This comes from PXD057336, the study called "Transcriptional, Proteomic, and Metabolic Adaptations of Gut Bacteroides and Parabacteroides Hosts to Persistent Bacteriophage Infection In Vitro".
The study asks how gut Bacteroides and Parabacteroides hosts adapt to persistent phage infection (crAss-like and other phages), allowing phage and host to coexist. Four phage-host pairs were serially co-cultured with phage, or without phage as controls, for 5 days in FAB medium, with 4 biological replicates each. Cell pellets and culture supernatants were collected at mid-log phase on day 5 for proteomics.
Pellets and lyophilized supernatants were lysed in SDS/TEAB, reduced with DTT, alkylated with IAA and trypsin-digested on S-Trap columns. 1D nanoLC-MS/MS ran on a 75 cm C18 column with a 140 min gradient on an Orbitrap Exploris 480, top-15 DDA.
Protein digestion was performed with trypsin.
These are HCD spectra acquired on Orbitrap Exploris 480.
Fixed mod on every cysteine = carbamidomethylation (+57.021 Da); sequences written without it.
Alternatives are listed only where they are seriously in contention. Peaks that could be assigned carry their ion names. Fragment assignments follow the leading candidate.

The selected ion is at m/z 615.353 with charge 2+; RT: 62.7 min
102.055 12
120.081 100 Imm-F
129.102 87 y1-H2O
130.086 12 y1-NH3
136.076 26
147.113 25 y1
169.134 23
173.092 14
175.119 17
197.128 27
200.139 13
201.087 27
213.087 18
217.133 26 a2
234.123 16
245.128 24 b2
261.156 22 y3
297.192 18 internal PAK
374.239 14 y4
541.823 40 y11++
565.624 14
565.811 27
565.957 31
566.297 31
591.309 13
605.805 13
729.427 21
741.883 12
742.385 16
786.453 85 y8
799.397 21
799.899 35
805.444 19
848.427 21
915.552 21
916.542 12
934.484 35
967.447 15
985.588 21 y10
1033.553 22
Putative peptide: FPAKPLAMLGGK (0.90)
Share of listed intensity explained: 45% | Cleavages seen: 6 of 11